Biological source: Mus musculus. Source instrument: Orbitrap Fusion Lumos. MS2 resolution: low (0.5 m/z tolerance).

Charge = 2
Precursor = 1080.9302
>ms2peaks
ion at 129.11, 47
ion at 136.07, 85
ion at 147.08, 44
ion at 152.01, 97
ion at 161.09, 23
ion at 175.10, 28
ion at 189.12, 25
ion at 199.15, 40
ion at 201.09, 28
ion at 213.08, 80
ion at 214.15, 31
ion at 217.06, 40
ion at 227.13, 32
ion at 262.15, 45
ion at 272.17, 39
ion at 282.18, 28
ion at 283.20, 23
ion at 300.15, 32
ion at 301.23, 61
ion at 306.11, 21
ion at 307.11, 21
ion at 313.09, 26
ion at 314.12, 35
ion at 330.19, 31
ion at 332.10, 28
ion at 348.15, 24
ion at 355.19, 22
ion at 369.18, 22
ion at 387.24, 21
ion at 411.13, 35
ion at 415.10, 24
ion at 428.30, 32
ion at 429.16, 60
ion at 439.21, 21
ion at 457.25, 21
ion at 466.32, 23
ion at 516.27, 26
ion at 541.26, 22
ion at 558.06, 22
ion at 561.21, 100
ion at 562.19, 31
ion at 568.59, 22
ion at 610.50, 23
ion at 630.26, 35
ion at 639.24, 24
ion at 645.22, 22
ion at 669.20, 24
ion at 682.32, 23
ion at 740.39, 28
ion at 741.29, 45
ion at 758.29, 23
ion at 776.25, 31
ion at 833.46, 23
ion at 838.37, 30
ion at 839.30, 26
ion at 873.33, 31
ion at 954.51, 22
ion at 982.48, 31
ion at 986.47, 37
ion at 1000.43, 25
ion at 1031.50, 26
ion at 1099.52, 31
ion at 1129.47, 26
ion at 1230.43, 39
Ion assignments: y1-H2O+ 129.11, y1+ 147.08, a2+ 161.09, b2+ 189.12, y2+ 262.15, y5+ 561.21, y5+ iso1 562.19, y6-H3PO4+ 630.26, y7-H3PO4+ 758.29, b8+ 833.46, y8-H3PO4+ 873.33, y9-H3PO4+ 986.47, y10-H3PO4+ 1099.52, y11-H3PO4+ 1230.43
Candidate: TSPDTDSEMLIDQS(ph)PSDDK
Estimated confidence: 98%
Formula: C83H134N21O42PS
Calculated mass: 2159.8454 Da
Precursor error: +0.2 ppm
Matched intensity: 25%
Bond coverage: 5 of 18
Protein match: Soluble lamin-associated protein of 75 kDa (Fam169a, Q5XG69)
Protein's organism: Mus musculus
Order taken from the database: T1-S2, P3-E8, M9-S14, P15-D17